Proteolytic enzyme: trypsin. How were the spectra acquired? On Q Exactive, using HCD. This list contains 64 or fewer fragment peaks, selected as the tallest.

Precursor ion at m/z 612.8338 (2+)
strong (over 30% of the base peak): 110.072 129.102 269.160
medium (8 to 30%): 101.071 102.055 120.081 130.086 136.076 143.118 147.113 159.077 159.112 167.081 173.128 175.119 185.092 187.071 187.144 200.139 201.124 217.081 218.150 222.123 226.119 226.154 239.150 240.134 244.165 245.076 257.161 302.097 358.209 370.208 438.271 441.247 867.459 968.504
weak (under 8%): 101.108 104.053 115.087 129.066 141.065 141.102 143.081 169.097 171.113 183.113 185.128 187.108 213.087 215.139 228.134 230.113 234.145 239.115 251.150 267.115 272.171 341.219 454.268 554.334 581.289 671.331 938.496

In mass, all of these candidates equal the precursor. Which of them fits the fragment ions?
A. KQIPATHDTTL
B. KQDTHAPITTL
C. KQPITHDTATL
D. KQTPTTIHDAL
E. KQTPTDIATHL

Answer: E
The b and y ions that match come to 2 for A, 2 for B, 2 for C, 4 for D and 9 for E.

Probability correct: 0.99
Assigned peaks: y2 +HL = 269.160, y3 +T = 370.208, y4 +A = 441.247, y5 +I = 554.334, y8 +PTD = 867.459, y9 +T = 968.504, b2 +KQ = 257.161, b3 +T = 358.209, b6 +PTD = 671.331, y2-H2O = 251.150, b2-H2O = 239.150, b2-NH3 = 240.134, b9-H2O = 938.496, a1 = 101.108, imm. Q = 101.071, imm. H = 110.072